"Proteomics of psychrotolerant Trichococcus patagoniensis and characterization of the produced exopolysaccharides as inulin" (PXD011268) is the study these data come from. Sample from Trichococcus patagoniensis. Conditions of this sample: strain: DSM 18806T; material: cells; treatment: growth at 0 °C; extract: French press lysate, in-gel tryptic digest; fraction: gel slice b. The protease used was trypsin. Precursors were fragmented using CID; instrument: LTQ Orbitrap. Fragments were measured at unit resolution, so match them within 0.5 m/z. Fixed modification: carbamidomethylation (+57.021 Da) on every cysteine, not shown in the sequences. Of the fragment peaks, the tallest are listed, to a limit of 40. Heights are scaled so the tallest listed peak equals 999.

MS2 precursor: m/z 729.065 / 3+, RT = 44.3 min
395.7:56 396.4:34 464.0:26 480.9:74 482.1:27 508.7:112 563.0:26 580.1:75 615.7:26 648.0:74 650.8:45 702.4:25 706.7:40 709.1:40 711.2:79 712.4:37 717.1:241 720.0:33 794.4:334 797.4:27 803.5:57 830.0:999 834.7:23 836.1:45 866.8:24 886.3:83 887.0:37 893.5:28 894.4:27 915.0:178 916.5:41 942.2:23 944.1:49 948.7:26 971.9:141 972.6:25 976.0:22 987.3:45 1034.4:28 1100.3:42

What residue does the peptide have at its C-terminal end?
Lysine, i.e. K.

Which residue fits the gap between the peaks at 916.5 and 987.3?
The spacing of 70.8 matches alanine (A), whose residue mass is 71.0.

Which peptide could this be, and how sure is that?
ELNGLAESASILAIGEAEAKAK, probability 0.99

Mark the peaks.
580.1 = b6-H2O+, 650.8 = y13++, 794.4 = y16++, 803.5 = y8+, 830.0 = y17++, 886.3 = y18++, 915.0 = y19++, 916.5 = y9+, 971.9 = y20++, 987.3 = y10+

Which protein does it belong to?
Flotillin (C8U37_10422, A0A2T5INH4), residues 355 to 376.

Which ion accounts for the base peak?
m/z 830.0 is labelled y17++, which refers to the last 17 residues (AESASILAIGEAEAKAK), charge 2+.

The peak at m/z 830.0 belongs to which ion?
m/z 830.0 is due to y17++, that is, the last 17 residues (AESASILAIGEAEAKAK), charge 2+.

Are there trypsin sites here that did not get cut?
1 altogether: after K20.